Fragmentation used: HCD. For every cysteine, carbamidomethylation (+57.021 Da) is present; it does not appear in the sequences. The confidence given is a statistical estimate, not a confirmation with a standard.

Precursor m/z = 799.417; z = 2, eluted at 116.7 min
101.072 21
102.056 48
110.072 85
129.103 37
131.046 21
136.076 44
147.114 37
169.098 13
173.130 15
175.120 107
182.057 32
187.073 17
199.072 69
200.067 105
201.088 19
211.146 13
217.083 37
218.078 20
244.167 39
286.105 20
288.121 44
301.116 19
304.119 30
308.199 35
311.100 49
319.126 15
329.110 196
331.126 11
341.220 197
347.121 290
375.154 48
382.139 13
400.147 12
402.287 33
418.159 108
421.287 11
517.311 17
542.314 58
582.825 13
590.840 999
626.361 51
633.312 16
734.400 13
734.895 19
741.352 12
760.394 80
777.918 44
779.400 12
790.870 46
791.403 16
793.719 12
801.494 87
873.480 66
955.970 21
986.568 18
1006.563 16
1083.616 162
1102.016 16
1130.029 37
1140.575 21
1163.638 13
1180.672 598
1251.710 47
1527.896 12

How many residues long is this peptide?
A total of 14 residues.

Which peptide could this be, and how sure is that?
- [+43.0058]-SSEAPPLINEDVKR, confident

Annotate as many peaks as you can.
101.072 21 unknown
102.056 48 imm(E)
110.072 85 unknown
129.103 37 unknown
131.046 21 b1
136.076 44 unknown
147.114 37 unknown
169.098 13 internal-AP
173.130 15 unknown
175.120 107 y1
182.057 32 unknown
187.073 17 unknown
199.072 69 internal-SE-H2O
200.067 105 b2-H2O
201.088 19 internal-EA
211.146 13 internal-PL
217.083 37 internal-SE
218.078 20 b2
244.167 39 unknown
286.105 20 unknown
288.121 44 internal-SEA
301.116 19 unknown
304.119 30 unknown
308.199 35 internal-PPL
311.100 49 unknown
319.126 15 a3
329.110 196 b3-H2O
331.126 11 unknown
341.220 197 internal-LIN
347.121 290 b3
375.154 48 unknown
382.139 13 unknown
400.147 12 b4-H2O
402.287 33 y3
418.159 108 b4
421.287 11 unknown
517.311 17 y4
542.314 58 y9++
582.825 13 unknown
590.840 999 y10++
626.361 51 y11++
633.312 16 unknown
734.400 13 y13++
734.895 19 unknown
741.352 12 unknown
760.394 80 y6
777.918 44 unknown
779.400 12 unknown
790.870 46 unknown
791.403 16 unknown
793.719 12 unknown
801.494 87 unknown
873.480 66 y7
955.970 21 unknown
986.568 18 y8
1006.563 16 unknown
1083.616 162 y9
1102.016 16 unknown
1130.029 37 unknown
1140.575 21 unknown
1163.638 13 y10-NH3
1180.672 598 y10
1251.710 47 y11
1527.896 12 unknown

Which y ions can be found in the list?
y1, y3, y4, y6, y7, y8, y9, y10, y11 and y13.

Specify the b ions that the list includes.
b1, b2, b3 and b4.